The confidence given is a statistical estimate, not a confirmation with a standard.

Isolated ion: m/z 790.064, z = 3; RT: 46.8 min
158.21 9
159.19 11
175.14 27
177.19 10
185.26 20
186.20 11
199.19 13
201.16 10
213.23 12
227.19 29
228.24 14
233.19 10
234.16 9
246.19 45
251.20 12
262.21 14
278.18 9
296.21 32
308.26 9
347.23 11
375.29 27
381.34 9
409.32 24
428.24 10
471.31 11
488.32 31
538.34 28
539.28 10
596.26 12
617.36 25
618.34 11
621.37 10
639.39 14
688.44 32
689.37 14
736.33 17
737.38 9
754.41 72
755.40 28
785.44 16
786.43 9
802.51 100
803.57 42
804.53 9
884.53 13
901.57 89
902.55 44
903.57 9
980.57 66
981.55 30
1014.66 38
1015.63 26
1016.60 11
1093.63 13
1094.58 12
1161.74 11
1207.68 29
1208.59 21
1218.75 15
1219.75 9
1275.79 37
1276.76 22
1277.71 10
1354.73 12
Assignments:
* 802.51 = y7
* 901.57 = y8
* 754.41 = b7
* 980.57 = y18^2 or b9
* 246.19 = y2
* 902.55 = y8 M+1
* 803.57 = y7 M+1
* 1014.66 = y9
* 1275.79 = y12
* 688.44 = y6
* 296.21 = b3
* 488.32 = y4
* 1207.68 = b12
* 755.40 = b7 M+1
* 538.34 = b5
* 375.29 = y3
* 175.14 = y1
* 1015.63 = y9 M+1
* 617.36 = y5
* 409.32 = b4
* 1276.76 = y12 M+1
* 1208.59 = b12 M+1
* 736.33 = b7-H2O
* 785.44 = y7-NH3
* 1218.75 = y11
* 639.39 = b6
* 689.37 = y6 M+1
* 1093.63 = b10
* 884.53 = y8-NH3
* 1354.73 = b13
* 159.19 = b2
* 471.31 = y4-NH3
* 1161.74 = y10
* 618.34 = y5 M+1
* 539.28 = b5 M+1
* 621.37 = b6-H2O
* 1219.75 = y11 M+1
* 737.38 = b7-H2O M+1
* 158.21 = y1-NH3
* 278.18 = b3-H2O
* 381.34 = a4
* 786.43 = y7-NH3 M+1
Best match: ASHLETDPEIGGFLVNAELEAR
How sure: 99%
Runners-up: none
Mods: none
Elemental formula: C103H162N28O36
Theoretical neutral mass: 2367.1707 Da
Share of listed intensity explained: 80%
Bond coverage: 18 of 21
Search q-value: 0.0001
From protein: Apoptosis-inducing factor 1, mitochondrial (LOC412212, A0A7M7GQU6)
Organism: Apis mellifera
Residues the ladder does not order: A1-S2, P8-I10

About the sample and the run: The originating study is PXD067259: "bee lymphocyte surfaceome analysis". Derived from Apis mellifera. Sample conditions: material: hemocytes; extract: cell-surface tryptic shaving peptides. Proteins were subjected to digestion with trypsin. Note that the data were acquired on Orbitrap Exploris 240 with HCD fragmentation. The fragment scans are low resolution (about ±0.5 m/z).